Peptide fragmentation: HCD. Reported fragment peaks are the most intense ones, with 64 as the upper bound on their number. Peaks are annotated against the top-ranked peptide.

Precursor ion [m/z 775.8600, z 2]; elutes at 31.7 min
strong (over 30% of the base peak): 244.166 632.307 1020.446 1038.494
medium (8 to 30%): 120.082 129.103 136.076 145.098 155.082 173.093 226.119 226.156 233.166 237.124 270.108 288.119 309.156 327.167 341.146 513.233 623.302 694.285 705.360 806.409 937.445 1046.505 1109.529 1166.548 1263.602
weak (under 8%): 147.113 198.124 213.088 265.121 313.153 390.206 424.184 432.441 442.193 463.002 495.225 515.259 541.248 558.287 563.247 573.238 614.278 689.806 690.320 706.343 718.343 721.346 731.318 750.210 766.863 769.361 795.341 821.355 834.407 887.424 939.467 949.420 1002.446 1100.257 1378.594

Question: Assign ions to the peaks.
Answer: 147.11: y1 | 244.17: y2 | 558.29: y5 | 705.36: y6 | 806.41: y7 | 937.45: y8 | 1038.49: y9 | 1109.53: y10 | 1166.55: y11 | 1263.60: y12 | 632.31: y12^2 | 173.09: b2 | 288.12: b3 | 442.19: b5 | 513.23: b6 | 614.28: b7 | 129.10: y1-H2O | 226.16: y2-H2O | 623.30: y12-H2O^2 | 155.08: b2-H2O | 270.11: b3-H2O | 424.18: b5-H2O | 495.23: b6-H2O | 145.10: a2 | 766.86: precursor-H2O^2 | 213.09: DP internal | 226.12: PGA internal | 327.17: PGAT internal | 341.15: ADPG internal | 120.08: imm(F)

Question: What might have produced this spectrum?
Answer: TADPGATMTFQADPK, probability 0.99

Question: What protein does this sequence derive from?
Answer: Meiotic recombination protein DMC1/LIM15 homolog (DMC1, Q14565), residues 271 to 285.